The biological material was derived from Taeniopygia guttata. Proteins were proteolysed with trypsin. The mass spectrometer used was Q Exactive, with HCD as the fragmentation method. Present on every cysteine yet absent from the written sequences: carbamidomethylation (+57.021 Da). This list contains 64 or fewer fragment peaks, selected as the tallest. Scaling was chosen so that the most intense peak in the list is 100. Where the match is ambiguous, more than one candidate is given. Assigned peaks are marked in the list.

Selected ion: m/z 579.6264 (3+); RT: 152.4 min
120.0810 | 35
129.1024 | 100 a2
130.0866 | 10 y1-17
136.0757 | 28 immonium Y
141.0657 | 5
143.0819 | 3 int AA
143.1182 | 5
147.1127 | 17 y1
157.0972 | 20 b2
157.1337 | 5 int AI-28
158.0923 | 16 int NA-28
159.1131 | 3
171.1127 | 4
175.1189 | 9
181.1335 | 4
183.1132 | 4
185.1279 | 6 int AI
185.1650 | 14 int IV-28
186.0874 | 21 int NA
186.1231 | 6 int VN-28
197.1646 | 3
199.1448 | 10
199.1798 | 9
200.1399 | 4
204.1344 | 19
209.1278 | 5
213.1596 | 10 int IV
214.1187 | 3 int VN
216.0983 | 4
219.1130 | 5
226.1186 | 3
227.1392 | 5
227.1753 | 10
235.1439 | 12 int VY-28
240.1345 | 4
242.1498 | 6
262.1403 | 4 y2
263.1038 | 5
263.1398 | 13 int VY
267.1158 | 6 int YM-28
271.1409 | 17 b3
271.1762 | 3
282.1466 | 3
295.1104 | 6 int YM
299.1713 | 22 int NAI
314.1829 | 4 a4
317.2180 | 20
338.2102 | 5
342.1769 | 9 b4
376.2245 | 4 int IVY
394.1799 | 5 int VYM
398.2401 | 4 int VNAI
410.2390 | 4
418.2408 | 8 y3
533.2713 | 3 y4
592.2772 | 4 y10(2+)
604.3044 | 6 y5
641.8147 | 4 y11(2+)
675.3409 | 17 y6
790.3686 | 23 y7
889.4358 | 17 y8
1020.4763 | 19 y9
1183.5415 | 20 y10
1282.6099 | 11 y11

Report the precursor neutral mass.
Multiplying (m/z − 1.00728) by 3 gives a neutral mass of 1735.857 Da.

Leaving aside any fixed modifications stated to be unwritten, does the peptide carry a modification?
Nope.

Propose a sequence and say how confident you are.
GVNAIVYMVDAADRDK 0.99

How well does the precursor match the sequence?
Theoretical m/z = 579.6260, thus error = +0.6 ppm.

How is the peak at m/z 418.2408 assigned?
It is y3 at m/z 418.2408: the last 3 residues (RDK), charge 1+.